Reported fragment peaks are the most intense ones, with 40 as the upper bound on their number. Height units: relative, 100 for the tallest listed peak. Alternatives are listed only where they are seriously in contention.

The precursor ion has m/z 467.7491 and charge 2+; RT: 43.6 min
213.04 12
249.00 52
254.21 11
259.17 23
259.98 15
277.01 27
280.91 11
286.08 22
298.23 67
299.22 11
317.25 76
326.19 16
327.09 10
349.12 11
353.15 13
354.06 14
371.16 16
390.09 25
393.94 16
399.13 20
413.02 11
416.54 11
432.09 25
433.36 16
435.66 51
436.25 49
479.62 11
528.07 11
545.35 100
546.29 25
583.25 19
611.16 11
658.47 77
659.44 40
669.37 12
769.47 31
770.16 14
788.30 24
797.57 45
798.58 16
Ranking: {"M(+15.99)EILDGIK": "99%"}
Mods: oxidation on M1
Molecular formula: C40H71N9O14S
Mass error: -0.5 ppm
Cleavages seen: 5 of 7
Observed mass: 933.484 Da
Order not fixed by the main ion series: M1-E2, G6-I7
Matched peaks: a2 (249.00) | b2 (277.01) | y3 (317.25) | b3 (390.09) | y4 (432.09) | y5 (545.35) | y5 iso1 (546.29) | y6 (658.47) | y6 iso1 (659.44) | b7 (788.30)

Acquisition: The sample originates from Arabidopsis thaliana. Experimental condition: genotype: DCS5 overexpression (YFP tag); treatment: immunoprecipitation bait DCS5 (YFP tag). Digest: trypsin. MS instrument: Orbitrap Fusion | fragmentation: HCD. The fragment scans are low resolution (about ±0.5 m/z).